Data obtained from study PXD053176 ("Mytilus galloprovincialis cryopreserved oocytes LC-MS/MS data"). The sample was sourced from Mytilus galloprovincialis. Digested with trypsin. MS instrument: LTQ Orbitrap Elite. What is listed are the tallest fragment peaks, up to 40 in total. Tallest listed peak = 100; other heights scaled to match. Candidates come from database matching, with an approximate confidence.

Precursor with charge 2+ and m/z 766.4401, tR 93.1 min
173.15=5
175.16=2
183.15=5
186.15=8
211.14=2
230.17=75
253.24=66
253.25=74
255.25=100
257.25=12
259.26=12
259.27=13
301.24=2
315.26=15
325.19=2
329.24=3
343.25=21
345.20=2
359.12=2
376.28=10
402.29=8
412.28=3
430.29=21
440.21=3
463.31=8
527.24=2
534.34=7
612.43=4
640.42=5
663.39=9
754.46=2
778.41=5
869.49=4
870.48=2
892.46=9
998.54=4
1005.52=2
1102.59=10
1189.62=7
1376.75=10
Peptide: [+229.1629]-LSPINDEASK[+229.1629], 0.99
Formula: C61[13C]8H116N14[15N]2O22; Calculated monoisotopic mass: 1530.8659 Da; Explained intensity: 42%; Cleavages seen: 8 of 9; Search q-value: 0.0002; Source protein: Vitellogenin (MGAL_10B083961, A0A8B6F3S5); Observed mass: 1530.866 Da
Identified fragments: 230.17 is intact tag; 315.26 is a1; 325.19 is int(PIN); 343.25 is b1; 359.12 is int(NDE); 376.28 is y1; 402.29 is a2; 412.28 is b2-18; 430.29 is b2; 440.21 is int(PIND); 463.31 is y2; 534.34 is y3; 612.43 is a4; 640.42 is b4; 663.39 is y4; 754.46 is b5; 778.41 is y5; 869.49 is b6; 892.46 is y6; 998.54 is b7; 1102.59 is y8; 1189.62 is y9